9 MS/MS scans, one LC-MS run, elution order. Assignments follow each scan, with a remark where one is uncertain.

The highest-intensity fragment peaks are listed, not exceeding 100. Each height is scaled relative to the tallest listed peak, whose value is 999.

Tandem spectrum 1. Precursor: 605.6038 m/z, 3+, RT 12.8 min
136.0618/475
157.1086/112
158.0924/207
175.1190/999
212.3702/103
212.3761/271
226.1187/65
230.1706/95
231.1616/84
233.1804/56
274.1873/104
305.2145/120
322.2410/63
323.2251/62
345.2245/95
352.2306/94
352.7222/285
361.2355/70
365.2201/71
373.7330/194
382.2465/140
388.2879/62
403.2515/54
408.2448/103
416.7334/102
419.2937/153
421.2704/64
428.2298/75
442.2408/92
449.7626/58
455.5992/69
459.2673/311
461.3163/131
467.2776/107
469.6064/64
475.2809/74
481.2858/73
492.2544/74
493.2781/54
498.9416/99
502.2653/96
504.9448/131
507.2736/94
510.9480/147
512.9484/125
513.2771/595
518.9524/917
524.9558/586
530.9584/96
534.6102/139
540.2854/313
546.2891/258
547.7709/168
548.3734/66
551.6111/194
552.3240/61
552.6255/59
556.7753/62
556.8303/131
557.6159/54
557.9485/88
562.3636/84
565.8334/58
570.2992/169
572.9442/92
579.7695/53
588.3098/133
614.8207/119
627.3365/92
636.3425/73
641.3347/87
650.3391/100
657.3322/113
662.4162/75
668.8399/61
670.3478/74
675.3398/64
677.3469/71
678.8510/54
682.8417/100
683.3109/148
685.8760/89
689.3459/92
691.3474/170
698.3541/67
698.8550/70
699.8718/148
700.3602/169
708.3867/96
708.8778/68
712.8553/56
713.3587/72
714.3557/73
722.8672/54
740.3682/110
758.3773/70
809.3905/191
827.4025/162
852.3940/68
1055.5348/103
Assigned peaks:
- y(1) +R, 175.1190
- y(2) +V, 274.1873
- y(3) +A, 345.2245
- y(4) +N, 459.2673
- y(5) +E, 588.3098
- b(1) +[TMTpro]-R, 461.3163
- b(1)++, 231.1616
- b(3)++ +ER, 373.7330
- y(1)-H2O, 157.1086
- y(1)-NH3, 158.0924
- y(4)-NH3, 442.2408
- y(5)-H2O, 570.2992
- y(6)-H3PO4, 657.3322
- b(3)-NH3++, 365.2201
- b(4)-H3PO4++, 408.2448
- a(2), 562.3636
- precursor-H3PO4+++, 572.9442
- whole tag, 305.2145
Proposed peptide: [TMTpro]-RERS[Phospho]M[Oxidation]S[Phospho]ENAVR
Probability: 99%
Not ruled out: n/a
Modifications: a TMTpro tag on the N-terminus, phosphorylation on S4, oxidation on M5 and phosphorylation on S6
Precursor mass error: +1.5 ppm
Protein: Mitochondrial fission factor (Mff, Q6PCP5)
Protein positions: 126-136
Organism: Mus musculus

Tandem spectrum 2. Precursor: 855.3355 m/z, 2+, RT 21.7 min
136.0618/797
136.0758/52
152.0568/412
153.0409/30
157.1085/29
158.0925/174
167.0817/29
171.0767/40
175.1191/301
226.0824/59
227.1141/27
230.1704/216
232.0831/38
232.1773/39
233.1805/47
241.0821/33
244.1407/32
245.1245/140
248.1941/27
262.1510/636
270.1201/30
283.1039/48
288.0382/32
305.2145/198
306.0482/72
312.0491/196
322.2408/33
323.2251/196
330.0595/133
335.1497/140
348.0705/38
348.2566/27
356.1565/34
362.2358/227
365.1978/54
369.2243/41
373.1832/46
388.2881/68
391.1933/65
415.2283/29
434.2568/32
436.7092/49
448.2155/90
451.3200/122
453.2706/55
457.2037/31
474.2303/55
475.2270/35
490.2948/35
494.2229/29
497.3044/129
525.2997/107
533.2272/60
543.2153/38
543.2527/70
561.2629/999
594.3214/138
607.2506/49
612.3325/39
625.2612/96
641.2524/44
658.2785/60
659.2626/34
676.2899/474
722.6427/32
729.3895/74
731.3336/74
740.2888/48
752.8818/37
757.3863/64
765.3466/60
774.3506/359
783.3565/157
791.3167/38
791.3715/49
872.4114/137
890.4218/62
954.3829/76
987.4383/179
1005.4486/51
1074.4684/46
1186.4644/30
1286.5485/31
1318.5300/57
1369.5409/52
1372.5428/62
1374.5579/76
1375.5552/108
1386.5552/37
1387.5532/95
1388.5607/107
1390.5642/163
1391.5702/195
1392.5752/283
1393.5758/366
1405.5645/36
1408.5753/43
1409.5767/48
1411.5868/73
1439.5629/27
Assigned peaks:
- y(1) +R, 175.1191
- y(2) +S, 262.1510
- y(3) +E, 391.1933
- y(5) +SM[Oxidation], 625.2612
- y(6) +D, 740.2888
- b(1) +[TMTpro]-G, 362.2358
- b(2) +Y, 525.2997
- y(1)-H2O, 157.1085
- y(1)-NH3, 158.0925
- y(2)-H2O, 244.1407
- y(2)-NH3, 245.1245
- y(3)-H2O, 373.1832
- y(4)-CH4SO, 474.2303
- y(5)-CH4SO, 561.2629
- y(5)-H2O, 607.2506
- y(6)-CH4SO, 676.2899
- y(7)-CH4SO, 791.3167
- y(8)-CH4SO, 954.3829
- b(3)-H3PO4, 594.3214
- b(4)-H3PO4, 757.3863
- b(5)-H3PO4, 872.4114
- b(6)-H3PO4, 987.4383
- b(7)-H3PO4, 1074.4684
- a(2), 497.3044
- Imm-Y, 136.0758
- whole tag, 305.2145
Proposed peptide: [TMTpro]-GYS[Phospho]YDDSM[Oxidation]ESR
Probability: 99%
Not ruled out: n/a
Modifications: a TMTpro tag on the N-terminus, phosphorylation on S3 and oxidation on M8
Precursor mass error: -2.8 ppm

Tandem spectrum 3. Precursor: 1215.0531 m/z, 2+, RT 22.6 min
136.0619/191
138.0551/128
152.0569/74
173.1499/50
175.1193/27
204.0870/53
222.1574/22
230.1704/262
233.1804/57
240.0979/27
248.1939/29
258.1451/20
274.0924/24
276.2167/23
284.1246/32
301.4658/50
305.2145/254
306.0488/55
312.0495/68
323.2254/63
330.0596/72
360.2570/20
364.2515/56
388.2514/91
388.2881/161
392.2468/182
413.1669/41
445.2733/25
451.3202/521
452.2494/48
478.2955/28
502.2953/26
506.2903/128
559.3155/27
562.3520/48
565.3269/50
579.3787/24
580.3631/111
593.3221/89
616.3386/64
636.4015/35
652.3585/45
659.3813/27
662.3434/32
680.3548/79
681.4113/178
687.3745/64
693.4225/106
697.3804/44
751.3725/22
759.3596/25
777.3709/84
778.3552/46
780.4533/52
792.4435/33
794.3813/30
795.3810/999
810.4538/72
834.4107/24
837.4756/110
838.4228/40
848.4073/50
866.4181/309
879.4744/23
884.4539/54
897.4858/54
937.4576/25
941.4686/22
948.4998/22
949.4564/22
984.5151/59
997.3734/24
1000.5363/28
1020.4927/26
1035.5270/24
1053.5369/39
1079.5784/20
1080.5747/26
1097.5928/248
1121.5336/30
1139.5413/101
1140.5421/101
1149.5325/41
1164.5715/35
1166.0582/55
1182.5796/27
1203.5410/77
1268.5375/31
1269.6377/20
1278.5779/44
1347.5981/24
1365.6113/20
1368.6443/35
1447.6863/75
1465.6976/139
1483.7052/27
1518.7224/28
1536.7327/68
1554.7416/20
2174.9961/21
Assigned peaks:
- y(1) +K[TMTpro], 451.3202
- y(2) +E, 580.3631
- y(3) +T, 681.4113
- y(4) +E, 810.4538
- y(5) +S, 897.4858
- y(6) +S, 984.5151
- b(1) +[TMTpro]-S, 392.2468
- b(2) +N, 506.2903
- b(3) +S, 593.3221
- b(4) +S, 680.3548
- b(5) +D, 795.3810
- b(6) +A, 866.4181
- b(8) +PG, 1020.4927
- b(9) +E, 1149.5325
- b(10) +E, 1278.5779
- y(2)-H2O, 562.3520
- y(4)-H2O, 792.4435
- y(5)-H2O, 879.4744
- y(7)-H3PO4, 1053.5369
- y(8)-H3PO4, 1182.5796
- y(10)-H3PO4, 1368.6443
- y(11)-H3PO4, 1465.6976
- y(12)-H3PO4, 1536.7327
- b(4)-H2O, 662.3434
- b(5)-H2O, 777.3709
- b(5)-NH3, 778.3552
- b(6)-H2O, 848.4073
- b(11)-H3PO4, 1347.5981
- a(1), 364.2515
- a(2), 478.2955
- a(3), 565.3269
- a(4), 652.3585
- a(6), 838.4228
- a(9), 1121.5336
- precursor-H3PO4++, 1166.0582
- int. DAP, 284.1246
- int. PGEE, 413.1669
- whole tag, 305.2145
Proposed peptide: [TMTpro]-SNSSDAPGEES[Phospho]SSETEK[TMTpro]
Probability: 75%
Not ruled out: [TMTpro]-SNSSDAPGEESS[Phospho]SETEK[TMTpro] (20%)
Protein: Nucleolar RNA helicase 2 (Ddx21, Q9JIK5)
Protein positions: 233-249
Organism: Mus musculus

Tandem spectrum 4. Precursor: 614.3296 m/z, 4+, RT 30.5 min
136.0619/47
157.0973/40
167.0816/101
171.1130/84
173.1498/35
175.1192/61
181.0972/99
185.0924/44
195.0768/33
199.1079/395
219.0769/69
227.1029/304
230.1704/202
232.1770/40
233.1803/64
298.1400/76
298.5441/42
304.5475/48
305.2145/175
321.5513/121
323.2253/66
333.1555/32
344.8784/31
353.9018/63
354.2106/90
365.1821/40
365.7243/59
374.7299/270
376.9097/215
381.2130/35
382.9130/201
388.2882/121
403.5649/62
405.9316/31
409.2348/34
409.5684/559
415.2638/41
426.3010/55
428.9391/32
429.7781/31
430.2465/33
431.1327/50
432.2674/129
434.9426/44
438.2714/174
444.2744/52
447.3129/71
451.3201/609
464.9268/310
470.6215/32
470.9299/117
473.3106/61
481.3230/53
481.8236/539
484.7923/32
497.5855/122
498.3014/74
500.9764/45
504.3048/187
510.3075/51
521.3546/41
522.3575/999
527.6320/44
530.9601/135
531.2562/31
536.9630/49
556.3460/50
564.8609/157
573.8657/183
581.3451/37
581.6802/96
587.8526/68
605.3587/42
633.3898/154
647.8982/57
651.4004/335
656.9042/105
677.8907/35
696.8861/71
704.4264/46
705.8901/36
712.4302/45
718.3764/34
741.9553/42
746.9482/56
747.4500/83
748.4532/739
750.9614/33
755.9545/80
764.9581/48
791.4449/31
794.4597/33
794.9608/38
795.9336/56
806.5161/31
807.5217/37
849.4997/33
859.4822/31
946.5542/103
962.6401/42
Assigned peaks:
- y(1) +K[TMTpro], 451.3201
- y(2) +A, 522.3575
- y(3) +E, 651.4004
- y(4) +P, 748.4532
- y(4)++, 374.7299
- y(5) +T, 849.4997
- y(6) +P, 946.5542
- b(2)++ +[TMTpro]-K[TMTpro]R, 447.3129
- b(2)+++, 298.5441
- b(3)+++ +S[Phospho], 354.2106
- y(3)-H2O, 633.3898
- y(4)-H2O++, 365.7243
- b(3)-H3PO4, 962.6401
- b(3)-H3PO4++, 481.8236
- b(5)-H3PO4++, 573.8657
- b(7)-H3PO4++, 705.8901
- int. PEA, 298.1400
- whole tag, 305.2145
Proposed peptide: [TMTpro]-K[TMTpro]RS[Phospho]PSPS[Phospho]PTPEAK[TMTpro]
Probability: 85%
Not ruled out: [TMTpro]-K[TMTpro]RS[Phospho]PS[Phospho]PSPTPEAK[TMTpro] (10%)
Modifications: a TMTpro tag on the N-terminus, a TMTpro tag on K1, phosphorylation on S3, phosphorylation on S7 and a TMTpro tag on K13
Precursor mass error: -0.4 ppm
Protein: SWI/SNF complex subunit SMARCC2 (Smarcc2, Q6PDG5)
Protein positions: 300-312
Organism: Mus musculus

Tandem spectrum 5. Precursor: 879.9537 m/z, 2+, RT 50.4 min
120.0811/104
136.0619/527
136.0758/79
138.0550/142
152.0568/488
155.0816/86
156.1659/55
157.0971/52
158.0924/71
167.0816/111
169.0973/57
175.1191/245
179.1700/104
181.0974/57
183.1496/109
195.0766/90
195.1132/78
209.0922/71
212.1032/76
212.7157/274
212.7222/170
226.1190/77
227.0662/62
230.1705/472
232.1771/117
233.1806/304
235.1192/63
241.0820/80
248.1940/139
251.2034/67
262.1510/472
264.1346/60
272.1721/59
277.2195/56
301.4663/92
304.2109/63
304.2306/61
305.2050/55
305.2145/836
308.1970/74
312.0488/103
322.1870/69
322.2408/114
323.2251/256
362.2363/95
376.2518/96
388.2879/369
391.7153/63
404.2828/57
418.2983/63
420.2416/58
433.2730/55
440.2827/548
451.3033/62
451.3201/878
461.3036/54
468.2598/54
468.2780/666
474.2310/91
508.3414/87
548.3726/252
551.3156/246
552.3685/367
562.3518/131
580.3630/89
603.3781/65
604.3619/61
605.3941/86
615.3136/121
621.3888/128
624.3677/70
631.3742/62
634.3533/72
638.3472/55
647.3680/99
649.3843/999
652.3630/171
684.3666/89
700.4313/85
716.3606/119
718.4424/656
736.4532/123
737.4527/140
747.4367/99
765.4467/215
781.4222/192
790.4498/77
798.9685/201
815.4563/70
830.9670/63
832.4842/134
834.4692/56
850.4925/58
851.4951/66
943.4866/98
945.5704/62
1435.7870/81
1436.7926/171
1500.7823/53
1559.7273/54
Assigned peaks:
- y(1) +K[TMTpro], 451.3201
- y(2) +T, 552.3685
- b(1) +[TMTpro]-Y, 468.2780
- b(2) +M[Oxidation], 615.3136
- b(3) +T, 716.3606
- b(5) +LN, 943.4866
- y(3)-H3PO4, 621.3888
- y(4)-H3PO4, 718.4424
- y(5)-H3PO4, 832.4842
- y(6)-H3PO4, 945.5704
- b(2)-CH4SO, 551.3156
- b(3)-CH4SO, 652.3630
- b(4)-CH4SO, 765.4467
- a(1), 440.2827
- precursor-H3PO4++, 830.9670
- Imm-Y, 136.0758
- whole tag, 305.2145
Proposed peptide: [TMTpro]-YM[Oxidation]TLNPS[Phospho]TK[TMTpro]
Probability: 99%
Not ruled out: n/a
Modifications: a TMTpro tag on the N-terminus, oxidation on M2, phosphorylation on S7 and a TMTpro tag on K9
Precursor mass error: +0.5 ppm
Protein: Tyrosine-protein kinase BAZ1B (Baz1b, Q9Z277)
Protein positions: 298-306
Organism: Mus musculus

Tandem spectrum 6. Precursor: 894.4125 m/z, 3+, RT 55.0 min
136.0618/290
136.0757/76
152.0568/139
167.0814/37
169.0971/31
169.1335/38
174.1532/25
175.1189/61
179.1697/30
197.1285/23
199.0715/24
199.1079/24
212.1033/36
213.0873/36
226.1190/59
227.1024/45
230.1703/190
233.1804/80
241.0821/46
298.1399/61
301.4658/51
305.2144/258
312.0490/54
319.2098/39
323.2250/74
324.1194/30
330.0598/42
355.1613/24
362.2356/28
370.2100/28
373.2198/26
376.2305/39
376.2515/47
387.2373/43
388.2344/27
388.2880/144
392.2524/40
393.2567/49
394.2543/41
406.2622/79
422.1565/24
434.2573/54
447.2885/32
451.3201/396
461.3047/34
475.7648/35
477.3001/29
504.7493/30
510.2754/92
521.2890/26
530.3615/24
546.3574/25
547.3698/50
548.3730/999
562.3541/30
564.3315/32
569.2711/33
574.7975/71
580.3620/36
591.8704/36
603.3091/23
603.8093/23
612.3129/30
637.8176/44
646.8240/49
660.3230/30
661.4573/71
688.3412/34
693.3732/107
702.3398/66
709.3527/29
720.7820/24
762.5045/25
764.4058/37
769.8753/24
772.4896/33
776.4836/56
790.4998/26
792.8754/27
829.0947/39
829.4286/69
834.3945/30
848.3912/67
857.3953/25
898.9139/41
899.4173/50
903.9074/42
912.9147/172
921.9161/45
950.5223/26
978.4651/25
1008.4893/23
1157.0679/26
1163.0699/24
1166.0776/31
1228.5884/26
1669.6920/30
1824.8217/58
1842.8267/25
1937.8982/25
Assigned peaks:
- y(1) +K[TMTpro], 451.3201
- y(2) +P, 548.3730
- y(3) +I, 661.4573
- y(4) +E, 790.4998
- b(1) +[TMTpro]-T, 406.2622
- b(2) +A, 477.3001
- b(3) +S, 564.3315
- b(4) +E, 693.3732
- b(6) +TR, 950.5223
- b(6)++, 475.7648
- y(2)-H2O, 530.3615
- y(4)-H2O, 772.4896
- y(4)-NH3++, 387.2373
- b(7)-H3PO4++, 510.2754
- b(8)-H3PO4++, 574.7975
- b(9)-H3PO4++, 603.3091
- b(10)-H3PO4++, 646.8240
- Imm-Y, 136.0757
- whole tag, 305.2144
- b(9)-H3PO4++ 13C, 603.8093
Proposed peptide: [TMTpro]-TASETRS[Phospho]EGSEY[Phospho]EEIPK[TMTpro]
Probability: 95%
Not ruled out: n/a
Modifications: a TMTpro tag on the N-terminus, phosphorylation on S7, phosphorylation on Y12 and a TMTpro tag on K17
Precursor mass error: -0.4 ppm
Protein: Protein PRRC2A (Prrc2a, Q7TSC1)
Protein positions: 1081-1097
Organism: Mus musculus

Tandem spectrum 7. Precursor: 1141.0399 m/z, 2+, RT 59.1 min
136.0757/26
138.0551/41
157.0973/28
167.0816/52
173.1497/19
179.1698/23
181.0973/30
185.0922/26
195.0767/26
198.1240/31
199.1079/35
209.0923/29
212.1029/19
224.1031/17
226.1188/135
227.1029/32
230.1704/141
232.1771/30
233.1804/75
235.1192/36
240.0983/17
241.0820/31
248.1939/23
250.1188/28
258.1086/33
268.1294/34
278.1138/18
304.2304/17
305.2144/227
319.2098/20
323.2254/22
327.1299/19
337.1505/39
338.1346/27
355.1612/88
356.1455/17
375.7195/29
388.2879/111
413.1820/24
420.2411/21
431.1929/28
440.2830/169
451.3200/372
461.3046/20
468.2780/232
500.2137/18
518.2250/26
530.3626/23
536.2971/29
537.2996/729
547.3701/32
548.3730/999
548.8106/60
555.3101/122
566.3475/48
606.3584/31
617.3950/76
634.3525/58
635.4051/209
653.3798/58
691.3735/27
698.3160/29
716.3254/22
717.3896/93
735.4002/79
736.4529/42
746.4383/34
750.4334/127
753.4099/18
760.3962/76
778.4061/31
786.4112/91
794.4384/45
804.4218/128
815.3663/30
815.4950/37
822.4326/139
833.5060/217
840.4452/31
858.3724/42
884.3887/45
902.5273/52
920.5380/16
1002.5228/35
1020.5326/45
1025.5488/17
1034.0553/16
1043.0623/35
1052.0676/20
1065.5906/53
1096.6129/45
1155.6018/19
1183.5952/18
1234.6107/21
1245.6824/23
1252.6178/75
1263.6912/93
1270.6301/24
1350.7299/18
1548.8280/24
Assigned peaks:
- y(1) +K[TMTpro], 451.3200
- y(2) +P, 548.3730
- y(3) +S, 635.4051
- y(4) +T, 736.4529
- y(5) +P, 833.5060
- b(1) +[TMTpro]-Y, 468.2780
- y(2)-H2O, 530.3626
- y(3)-H2O, 617.3950
- y(5)-H2O, 815.4950
- y(6)-H3PO4, 902.5273
- y(7)-H3PO4, 1065.5906
- y(9)-H3PO4, 1263.6912
- y(10)-H3PO4, 1350.7299
- y(12)-H3PO4, 1548.8280
- b(2)-H3PO4, 537.2996
- b(3)-H3PO4, 634.3525
- b(4)-H3PO4, 735.4002
- b(4)-H2O, 815.3663
- b(5)-H3PO4, 822.4326
- b(7)-H3PO4, 1020.5326
- b(8)-H3PO4, 1183.5952
- a(1), 440.2830
- int. SP-CO, 157.0973
- int. SP-H2O, 167.0816
- int. PT-H2O, 181.0973
- int. SP, 185.0922
- int. PT, 199.1079
- Imm-Y, 136.0757
- whole tag, 305.2144
Proposed peptide: [TMTpro]-YS[Phospho]PTSPTYS[Phospho]PTSPK[TMTpro]
Probability: 75%
Not ruled out: [TMTpro]-YSPTS[Phospho]PTYS[Phospho]PTSPK[TMTpro] (20%)
Protein: DNA-directed RNA polymerase II subunit RPB1 (Polr2a, P08775)
Organism: Mus musculus

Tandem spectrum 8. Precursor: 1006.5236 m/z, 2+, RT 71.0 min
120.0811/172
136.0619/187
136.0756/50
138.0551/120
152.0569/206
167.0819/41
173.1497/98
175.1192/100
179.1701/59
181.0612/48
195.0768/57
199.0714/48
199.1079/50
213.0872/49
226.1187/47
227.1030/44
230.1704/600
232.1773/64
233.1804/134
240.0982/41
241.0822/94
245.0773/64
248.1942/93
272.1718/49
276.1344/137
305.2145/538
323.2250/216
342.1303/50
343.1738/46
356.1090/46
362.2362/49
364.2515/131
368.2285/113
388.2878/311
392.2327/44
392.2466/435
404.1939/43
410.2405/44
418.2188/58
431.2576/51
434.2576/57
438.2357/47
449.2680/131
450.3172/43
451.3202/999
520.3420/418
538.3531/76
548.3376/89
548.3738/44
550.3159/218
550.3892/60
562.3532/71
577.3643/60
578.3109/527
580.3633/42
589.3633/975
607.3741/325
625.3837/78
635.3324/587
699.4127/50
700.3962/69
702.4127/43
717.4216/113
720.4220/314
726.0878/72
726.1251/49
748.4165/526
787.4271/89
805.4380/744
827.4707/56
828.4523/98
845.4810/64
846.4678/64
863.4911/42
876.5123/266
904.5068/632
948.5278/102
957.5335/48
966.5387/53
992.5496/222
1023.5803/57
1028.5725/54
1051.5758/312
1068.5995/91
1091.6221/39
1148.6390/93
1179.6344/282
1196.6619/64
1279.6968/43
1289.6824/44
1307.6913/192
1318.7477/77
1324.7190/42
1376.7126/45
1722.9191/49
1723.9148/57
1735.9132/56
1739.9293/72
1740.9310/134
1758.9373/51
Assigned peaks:
- y(1) +K[TMTpro], 451.3202
- y(2) +S, 538.3531
- b(1) +[TMTpro]-S, 392.2466
- b(2) +G, 449.2680
- b(3) +E, 578.3109
- b(4) +G, 635.3324
- b(5) +L, 748.4165
- b(6) +G, 805.4380
- b(7) +V, 904.5068
- b(8) +F, 1051.5758
- b(9) +Q, 1179.6344
- b(10) +Q, 1307.6913
- y(2)-H2O, 520.3420
- y(3)-H3PO4, 607.3741
- y(5)-H3PO4, 863.4911
- b(2)-H2O, 431.2576
- b(6)-H2O, 787.4271
- b(10)-H2O, 1289.6824
- b(11)-H3PO4, 1376.7126
- a(1), 364.2515
- a(3), 550.3159
- a(5), 720.4220
- a(7), 876.5123
- a(8), 1023.5803
- a(10), 1279.6968
- precursor-H3PO4++, 957.5335
- int. FQ, 276.1344
- int. FQQ, 404.1939
- Imm-F, 120.0811
- whole tag, 305.2145
Proposed peptide: [TMTpro]-SGEGLGVFQQS[Phospho]SK[TMTpro]
Probability: 55%
Not ruled out: [TMTpro]-SGEGLGVFQQSS[Phospho]K[TMTpro] (45%)
Protein: Solute carrier family 15 member 4 (Slc15a4, Q91W98)
Protein positions: 281-293
Organism: Mus musculus

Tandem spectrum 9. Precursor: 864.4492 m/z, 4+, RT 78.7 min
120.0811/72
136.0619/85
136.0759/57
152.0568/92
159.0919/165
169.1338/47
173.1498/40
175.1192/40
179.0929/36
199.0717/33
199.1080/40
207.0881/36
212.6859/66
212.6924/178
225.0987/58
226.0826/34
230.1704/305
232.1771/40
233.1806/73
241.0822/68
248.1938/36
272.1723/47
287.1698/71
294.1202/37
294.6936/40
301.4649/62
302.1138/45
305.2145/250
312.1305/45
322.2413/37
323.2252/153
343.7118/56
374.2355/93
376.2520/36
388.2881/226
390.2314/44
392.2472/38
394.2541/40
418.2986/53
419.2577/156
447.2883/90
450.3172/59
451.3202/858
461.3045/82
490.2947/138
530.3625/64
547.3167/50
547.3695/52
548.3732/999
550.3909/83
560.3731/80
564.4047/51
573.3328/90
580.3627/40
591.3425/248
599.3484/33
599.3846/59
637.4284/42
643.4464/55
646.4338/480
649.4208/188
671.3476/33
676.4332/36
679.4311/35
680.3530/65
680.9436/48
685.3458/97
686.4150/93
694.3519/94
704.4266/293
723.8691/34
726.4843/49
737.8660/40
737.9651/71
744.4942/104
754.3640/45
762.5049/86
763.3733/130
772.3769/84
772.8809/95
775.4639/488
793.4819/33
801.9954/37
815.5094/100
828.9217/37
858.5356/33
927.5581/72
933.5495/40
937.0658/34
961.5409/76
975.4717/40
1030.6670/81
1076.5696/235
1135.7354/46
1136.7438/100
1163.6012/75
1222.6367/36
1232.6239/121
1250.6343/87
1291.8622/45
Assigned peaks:
- y(1) +K[TMTpro], 451.3202
- y(2) +P, 548.3732
- y(3) +T, 649.4208
- y(4) +L, 762.5049
- y(6) +PK[TMTpro], 1291.8622
- y(6)++, 646.4338
- b(1) +[TMTpro]-N, 419.2577
- b(2) +A, 490.2947
- b(3) +T, 591.3425
- b(4) +L, 704.4266
- b(5) +A, 775.4639
- b(6) +W, 961.5409
- b(7) +D, 1076.5696
- b(8) +S, 1163.6012
- b(9) +S, 1250.6343
- b(10)++ +H, 694.3519
- b(11)++ +S, 737.8660
- y(2)-H2O, 530.3625
- y(4)-H2O, 744.4942
- y(6)-H2O++, 637.4284
- y(7)-H3PO4++, 680.9436
- y(8)-H3PO4++, 737.9651
- y(9)-H3PO4++, 801.9954
- y(10)-H3PO4++, 858.5356
- b(3)-H2O, 573.3328
- b(4)-H2O, 686.4150
- b(9)-H2O, 1232.6239
- b(10)-H2O++, 685.3458
- b(12)-H3PO4++, 772.3769
- b(13)-H3PO4++, 828.9217
- a(4), 676.4332
- a(6), 933.5495
- a(9), 1222.6367
- int. TP, 199.1080
- int. SH-H2O, 207.0881
- int. SH, 225.0987
- int. SSH-H2O, 294.1202
- int. WD, 302.1138
- int. SSH, 312.1305
- int. PK[TMTpro]L, 643.4464
- Imm-W, 159.0919
- whole tag, 305.2145
- b(12)-H3PO4++ 13C, 772.8809
Proposed peptide: [TMTpro]-NATLAWDSSHSS[Phospho]IQNS[Phospho]PK[TMTpro]LTPK[TMTpro]
Probability: 80%
Not ruled out: [TMTpro]-NATLAWDSSHS[Phospho]SIQNS[Phospho]PK[TMTpro]LTPK[TMTpro] (15%)
Protein: ATP-binding cassette sub-family C member 5 (Abcc5, Q9R1X5)
Protein positions: 494-515
Organism: Mus musculus

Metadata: Source species: Mus musculus. Cells were lysed, digested, desalted and labelled with TMT16, then pooled. The pool was separated by high-pH HPLC into 40 fractions concatenated to 20. Phosphopeptides were enriched with TiO2 and analysed on a Q Exactive HF. Experimental condition: run type: fraction series; material: leukemia cells from xenograft; health: CRLF2-rearranged Ph-like B-cell acute lymphoblastic leukemia; treatment: ruxolitinib in vivo; extract: TiO2 phosphopeptide enrichment; mixed channels: ruxolitinib 0, 3, 7, 28, 56 days in two xenograft models; fraction: 7. Protease for the digest: trypsin. Spectra from Q Exactive HF, fragmentation method HCD.